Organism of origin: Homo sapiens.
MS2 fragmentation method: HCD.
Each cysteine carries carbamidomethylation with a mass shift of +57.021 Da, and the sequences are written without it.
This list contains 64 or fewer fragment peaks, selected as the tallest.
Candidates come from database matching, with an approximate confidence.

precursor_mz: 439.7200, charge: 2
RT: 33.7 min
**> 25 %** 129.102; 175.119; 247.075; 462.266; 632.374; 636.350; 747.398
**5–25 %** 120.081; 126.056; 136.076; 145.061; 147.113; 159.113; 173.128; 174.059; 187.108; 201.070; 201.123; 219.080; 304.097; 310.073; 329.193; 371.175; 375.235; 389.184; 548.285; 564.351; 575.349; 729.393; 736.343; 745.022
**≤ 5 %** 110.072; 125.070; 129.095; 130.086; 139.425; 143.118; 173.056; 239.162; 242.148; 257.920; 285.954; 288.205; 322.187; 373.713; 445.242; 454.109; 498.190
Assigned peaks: 145.061 (int(N[+0.9840]G-CO)), 173.056 (int(N[+0.9840]G)), 173.128 (int(LS-CO)), 175.119 (y1), 201.123 (int(LS)), 219.080 (a2), 247.075 (b2), 288.205 (y2), 304.097 (b3), 375.235 (y3), 445.242 (y4-NH3), 462.266 (y4), 575.349 (y5), 632.374 (y6), 729.393 (y7-H2O), 747.398 (y7)
Sequence: MN[+0.9840]GLSSLR
Estimated probability: 90%
Calculated mass: 877.4328 Da
Precursor error: -8.3 ppm
Explained intensity: 64%
Bonds covered: 7 of 7
Measured neutral mass: 877.425 Da
Residues the ladder does not order: none